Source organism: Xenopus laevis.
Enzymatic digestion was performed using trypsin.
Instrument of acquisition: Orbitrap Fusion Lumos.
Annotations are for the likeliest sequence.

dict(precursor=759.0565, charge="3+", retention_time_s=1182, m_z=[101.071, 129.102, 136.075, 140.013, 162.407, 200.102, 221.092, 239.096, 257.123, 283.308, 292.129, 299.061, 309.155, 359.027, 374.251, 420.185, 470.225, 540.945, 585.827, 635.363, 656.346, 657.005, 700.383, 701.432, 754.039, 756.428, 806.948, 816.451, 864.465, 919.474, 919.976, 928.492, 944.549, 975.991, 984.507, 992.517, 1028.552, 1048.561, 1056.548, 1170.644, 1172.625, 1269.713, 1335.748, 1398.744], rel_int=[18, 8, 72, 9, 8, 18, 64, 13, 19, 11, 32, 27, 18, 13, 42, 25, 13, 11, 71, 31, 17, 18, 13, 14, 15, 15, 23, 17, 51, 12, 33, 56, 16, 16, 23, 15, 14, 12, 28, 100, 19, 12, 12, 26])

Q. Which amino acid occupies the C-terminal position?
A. Arginine, R.

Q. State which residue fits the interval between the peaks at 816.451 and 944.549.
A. The step is 128.098; lysine (K) has residue mass 128.095 and matches it.

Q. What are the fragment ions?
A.
y(3) 374.251
y(6) 701.432
y(7) 816.451
y(8) 944.549
y(10) 1170.644
y(10)^2 585.827
y(11) 1269.713
y(11)^2 635.363
y(12) 1398.744
y(13)^2 756.428
y(14)^2 806.948
y(15)^2 864.465
y(16)^2 928.492
y(17)^2 992.517
y(19)^2 1056.548
b(2) 221.092
b(3) 292.129
b(4) 420.185
y(16)-NH3^2 919.976
int(AQ) 200.102
int(QQ) 257.123
int(PEKD) 470.225
imm Q 101.071
imm Y 136.075

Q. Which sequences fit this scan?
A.
1. YGAQQDTIEVPEKDLVDKAR	confident